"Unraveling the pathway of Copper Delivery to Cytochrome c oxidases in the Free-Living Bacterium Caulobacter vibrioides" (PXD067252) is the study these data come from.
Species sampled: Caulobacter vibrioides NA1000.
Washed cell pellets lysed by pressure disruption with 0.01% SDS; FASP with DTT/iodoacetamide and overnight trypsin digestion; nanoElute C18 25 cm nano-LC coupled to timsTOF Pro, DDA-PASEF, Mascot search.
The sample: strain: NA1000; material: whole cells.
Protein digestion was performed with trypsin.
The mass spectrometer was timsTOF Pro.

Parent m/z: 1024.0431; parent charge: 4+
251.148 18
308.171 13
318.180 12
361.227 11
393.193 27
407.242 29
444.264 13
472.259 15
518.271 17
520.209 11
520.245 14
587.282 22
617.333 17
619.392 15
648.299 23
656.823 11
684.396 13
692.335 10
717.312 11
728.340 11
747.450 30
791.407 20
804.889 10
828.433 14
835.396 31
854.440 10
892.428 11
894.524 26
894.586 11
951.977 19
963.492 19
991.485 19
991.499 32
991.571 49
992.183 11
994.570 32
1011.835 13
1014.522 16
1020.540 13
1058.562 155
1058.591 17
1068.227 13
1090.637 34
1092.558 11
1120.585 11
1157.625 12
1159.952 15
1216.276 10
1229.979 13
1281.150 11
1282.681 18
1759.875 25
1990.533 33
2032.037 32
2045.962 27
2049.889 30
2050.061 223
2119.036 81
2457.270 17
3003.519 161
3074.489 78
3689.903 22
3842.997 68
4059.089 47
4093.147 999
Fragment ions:
mz,ion
518.271,y5
617.333,y6 +V
3003.519,y29
3842.997,y37
1990.533,y38²⁺ +H
251.148,b2 +IH
308.171,b3 +G
407.242,b4 +V
619.392,b6 +LV
747.450,b7 +Q
894.524,b8 +F
991.571,b9 +P
1090.637,b10 +V
4093.147,p
Putative peptide: IHGVLVQFPVPPHISQMDVVAALSPDKDVDGLTVTNAGR (fairly high)
Modified residues: none
Precursor error: -0.8 ppm
Explained intensity: 53%
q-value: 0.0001
Neutral mass: 4092.143 Da